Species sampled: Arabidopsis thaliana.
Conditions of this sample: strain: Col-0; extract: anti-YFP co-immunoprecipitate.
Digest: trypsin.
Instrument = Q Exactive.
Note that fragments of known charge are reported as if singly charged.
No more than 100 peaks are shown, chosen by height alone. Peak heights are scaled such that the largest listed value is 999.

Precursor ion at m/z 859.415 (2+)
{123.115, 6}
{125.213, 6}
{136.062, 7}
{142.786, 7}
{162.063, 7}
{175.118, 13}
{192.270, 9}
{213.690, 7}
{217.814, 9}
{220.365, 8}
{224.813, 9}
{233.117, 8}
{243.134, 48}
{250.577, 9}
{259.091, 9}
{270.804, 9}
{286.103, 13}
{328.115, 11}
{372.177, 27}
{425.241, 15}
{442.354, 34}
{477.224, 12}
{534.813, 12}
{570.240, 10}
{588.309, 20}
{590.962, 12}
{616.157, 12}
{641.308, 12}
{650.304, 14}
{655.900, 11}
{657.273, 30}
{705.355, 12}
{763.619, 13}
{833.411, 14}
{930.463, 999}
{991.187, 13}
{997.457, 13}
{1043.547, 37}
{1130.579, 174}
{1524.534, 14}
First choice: IEESESLPSSAGEVQR (99%)
Modifications: none
Calculated mass: 1716.8166 Da
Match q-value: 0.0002
Precursor neutral mass: 1716.815 Da
Stretches of unproven order: I1-E2, S4-E5, S9-A11, G12-Q15
Peak annotations: y1 (175.118), y5 (588.309), y8 (833.411), y9 (930.463), y10 (1043.547), y11 (1130.579), b2 (243.134), b3 (372.177), b5-18 (570.240), b6-18 (657.273), internal EE (259.091)